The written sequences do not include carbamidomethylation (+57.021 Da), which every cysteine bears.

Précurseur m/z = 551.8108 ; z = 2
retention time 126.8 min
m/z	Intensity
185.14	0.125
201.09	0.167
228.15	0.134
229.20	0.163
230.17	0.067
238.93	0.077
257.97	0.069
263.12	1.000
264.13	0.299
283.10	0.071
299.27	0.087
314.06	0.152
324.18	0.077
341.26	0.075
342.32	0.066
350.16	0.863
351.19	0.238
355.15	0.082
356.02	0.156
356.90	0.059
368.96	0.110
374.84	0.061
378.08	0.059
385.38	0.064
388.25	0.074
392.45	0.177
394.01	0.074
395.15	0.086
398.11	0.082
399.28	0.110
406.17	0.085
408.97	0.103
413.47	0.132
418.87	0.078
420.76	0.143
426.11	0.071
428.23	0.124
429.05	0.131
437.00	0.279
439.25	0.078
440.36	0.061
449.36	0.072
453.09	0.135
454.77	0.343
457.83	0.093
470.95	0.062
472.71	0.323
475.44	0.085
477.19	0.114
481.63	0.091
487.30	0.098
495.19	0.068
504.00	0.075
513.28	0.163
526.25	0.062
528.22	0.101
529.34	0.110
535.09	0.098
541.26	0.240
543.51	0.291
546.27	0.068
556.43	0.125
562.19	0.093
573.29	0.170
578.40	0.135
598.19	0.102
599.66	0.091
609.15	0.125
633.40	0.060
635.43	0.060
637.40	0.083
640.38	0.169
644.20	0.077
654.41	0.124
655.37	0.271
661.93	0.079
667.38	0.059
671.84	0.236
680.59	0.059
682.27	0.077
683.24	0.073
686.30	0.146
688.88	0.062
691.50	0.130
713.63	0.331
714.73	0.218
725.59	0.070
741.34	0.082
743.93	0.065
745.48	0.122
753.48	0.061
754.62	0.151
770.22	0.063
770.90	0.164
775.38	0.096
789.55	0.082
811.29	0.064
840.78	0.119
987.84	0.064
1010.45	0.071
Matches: {"AELVQLVSPF": 0.99}
Molecular formula: C52H83N11O15 | Calculated monoisotopic mass: 1101.6070 Da | Precursor error: +0.0 ppm | Explained intensity: 24% | Backbone bonds with an ion: 6 of 9 | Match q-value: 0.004 | From protein: Paired amphipathic helix protein Sin3a (SIN3A, Q96ST3) | Protein positions: 498-507 | Protein's organism: Homo sapiens | Observed mass: 1101.607 Da | Cleavage: one end was not made by the enzyme
Fragment annotation: 201.09 -> b2, 263.12 -> y2, 314.06 -> b3, 350.16 -> y3, 351.19 -> y3 isotope, 395.15 -> b4-H2O, 449.36 -> y4, 541.26 -> b5, 562.19 -> y5, 654.41 -> b6, 753.48 -> b7, 789.55 -> y7

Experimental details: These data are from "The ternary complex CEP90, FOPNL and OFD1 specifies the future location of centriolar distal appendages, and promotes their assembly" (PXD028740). Source organism: Homo sapiens. Sample details: strain: HEK293 Flp-In T-REx; material: centrosome-nucleus complexes; extract: streptavidin pull-down (BioID). Enzymatic digestion was performed using trypsin. These are CID spectra acquired on Orbitrap Fusion. Fragment m/z values are accurate only to about 0.5.